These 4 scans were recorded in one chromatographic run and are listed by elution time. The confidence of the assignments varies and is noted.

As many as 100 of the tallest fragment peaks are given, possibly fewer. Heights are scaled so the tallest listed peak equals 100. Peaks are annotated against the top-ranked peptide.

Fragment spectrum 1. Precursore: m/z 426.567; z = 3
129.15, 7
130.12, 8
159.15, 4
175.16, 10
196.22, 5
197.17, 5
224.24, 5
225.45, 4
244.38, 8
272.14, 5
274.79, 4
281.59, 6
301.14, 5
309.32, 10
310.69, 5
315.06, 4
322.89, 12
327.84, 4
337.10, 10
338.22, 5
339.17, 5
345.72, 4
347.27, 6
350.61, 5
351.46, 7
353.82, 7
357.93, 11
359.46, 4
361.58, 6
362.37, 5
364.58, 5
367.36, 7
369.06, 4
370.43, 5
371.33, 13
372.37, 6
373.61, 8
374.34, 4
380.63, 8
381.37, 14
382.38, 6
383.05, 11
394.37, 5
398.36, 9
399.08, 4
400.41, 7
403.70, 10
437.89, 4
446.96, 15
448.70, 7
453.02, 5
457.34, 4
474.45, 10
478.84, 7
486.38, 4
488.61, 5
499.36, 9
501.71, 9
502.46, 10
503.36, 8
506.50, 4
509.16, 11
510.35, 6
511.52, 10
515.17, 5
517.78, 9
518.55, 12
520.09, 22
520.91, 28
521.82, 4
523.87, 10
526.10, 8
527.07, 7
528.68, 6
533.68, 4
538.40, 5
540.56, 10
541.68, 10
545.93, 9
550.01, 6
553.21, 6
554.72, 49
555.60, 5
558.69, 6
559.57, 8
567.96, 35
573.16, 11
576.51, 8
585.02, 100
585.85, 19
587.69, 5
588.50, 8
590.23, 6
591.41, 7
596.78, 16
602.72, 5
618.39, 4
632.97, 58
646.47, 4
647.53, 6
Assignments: no ion series assigned
Peptide: no peptide assigned

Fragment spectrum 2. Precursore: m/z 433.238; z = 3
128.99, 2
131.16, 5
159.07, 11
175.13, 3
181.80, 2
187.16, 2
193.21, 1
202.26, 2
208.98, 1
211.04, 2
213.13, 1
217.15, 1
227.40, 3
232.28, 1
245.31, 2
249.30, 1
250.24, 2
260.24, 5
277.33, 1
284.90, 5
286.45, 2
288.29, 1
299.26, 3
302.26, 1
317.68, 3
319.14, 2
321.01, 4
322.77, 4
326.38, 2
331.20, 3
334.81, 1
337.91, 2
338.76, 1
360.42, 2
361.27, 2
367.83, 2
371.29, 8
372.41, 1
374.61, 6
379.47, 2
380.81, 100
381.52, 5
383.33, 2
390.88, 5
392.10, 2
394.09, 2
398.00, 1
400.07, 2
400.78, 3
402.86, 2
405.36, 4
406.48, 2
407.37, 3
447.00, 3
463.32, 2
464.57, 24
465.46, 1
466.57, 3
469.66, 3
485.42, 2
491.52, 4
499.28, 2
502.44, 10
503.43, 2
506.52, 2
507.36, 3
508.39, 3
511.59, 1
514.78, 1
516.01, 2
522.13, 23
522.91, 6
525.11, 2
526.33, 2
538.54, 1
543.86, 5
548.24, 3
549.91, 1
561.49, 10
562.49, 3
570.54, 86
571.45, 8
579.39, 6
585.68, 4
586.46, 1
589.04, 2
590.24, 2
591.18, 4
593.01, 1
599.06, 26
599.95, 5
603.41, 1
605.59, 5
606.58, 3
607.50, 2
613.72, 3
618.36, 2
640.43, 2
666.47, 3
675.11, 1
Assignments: no ion series assigned
Peptide: not identified

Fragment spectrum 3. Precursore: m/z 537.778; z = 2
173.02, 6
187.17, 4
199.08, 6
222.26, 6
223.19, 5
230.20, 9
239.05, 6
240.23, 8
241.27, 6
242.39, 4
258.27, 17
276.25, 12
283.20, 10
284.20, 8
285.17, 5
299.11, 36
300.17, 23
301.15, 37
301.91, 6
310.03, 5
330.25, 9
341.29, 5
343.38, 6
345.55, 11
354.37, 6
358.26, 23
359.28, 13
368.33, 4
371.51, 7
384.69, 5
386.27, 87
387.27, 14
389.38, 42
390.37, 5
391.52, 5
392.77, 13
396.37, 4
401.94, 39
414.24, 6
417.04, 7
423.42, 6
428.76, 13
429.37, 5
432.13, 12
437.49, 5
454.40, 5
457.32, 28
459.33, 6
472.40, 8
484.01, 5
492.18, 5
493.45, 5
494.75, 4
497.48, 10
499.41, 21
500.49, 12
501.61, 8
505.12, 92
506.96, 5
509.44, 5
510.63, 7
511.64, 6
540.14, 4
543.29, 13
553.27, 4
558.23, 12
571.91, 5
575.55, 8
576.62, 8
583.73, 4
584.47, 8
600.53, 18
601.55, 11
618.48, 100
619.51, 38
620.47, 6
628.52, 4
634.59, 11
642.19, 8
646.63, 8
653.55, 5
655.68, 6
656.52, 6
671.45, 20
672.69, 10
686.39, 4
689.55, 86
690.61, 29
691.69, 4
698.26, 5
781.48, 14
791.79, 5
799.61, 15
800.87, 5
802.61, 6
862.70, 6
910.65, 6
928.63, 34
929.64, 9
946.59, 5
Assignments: no ion series assigned
Peptide: unidentified

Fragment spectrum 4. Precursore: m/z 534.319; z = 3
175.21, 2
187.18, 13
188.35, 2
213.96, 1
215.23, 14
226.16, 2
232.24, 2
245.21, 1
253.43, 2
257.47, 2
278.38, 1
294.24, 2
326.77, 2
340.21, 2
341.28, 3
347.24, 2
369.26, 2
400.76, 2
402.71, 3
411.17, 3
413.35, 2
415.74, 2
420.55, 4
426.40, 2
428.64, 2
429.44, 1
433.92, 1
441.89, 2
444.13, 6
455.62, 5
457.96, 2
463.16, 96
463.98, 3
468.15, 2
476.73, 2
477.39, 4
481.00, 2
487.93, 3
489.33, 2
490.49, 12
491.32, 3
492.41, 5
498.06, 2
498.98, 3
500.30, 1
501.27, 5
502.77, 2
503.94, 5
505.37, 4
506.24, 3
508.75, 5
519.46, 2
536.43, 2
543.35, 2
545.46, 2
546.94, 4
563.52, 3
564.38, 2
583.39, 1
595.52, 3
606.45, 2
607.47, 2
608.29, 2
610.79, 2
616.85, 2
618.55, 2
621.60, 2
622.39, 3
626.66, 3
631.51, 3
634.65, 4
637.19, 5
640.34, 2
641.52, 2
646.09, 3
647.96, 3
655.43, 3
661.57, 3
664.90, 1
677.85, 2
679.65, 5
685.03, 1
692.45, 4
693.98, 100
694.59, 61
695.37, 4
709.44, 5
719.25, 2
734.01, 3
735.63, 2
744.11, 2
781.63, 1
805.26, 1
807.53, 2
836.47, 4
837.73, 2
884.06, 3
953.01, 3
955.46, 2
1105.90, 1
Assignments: no ion series assigned
Peptide: unidentified

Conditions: Origin (species): Sus scrofa domesticus. SDS protein extraction, SDS-PAGE (4-20%) cut into 20 bands, in-gel digestion, C18 zip-tip cleanup; nanoLC (PepMap C18 50 cm, 90 min gradient) on LTQ Orbitrap Velos, positive DDA top-20 CID. Conditions of this sample: strain: Pietrain; material: epididymal spermatozoa; health: mature fertile; fraction: gel band 18; extract: SDS extraction, SDS-PAGE in-gel tryptic digest. The protein sample was treated with trypsin for digestion. Which instrument and fragmentation? LTQ Orbitrap Velos and CID. Fragment m/z values are accurate only to about 0.5.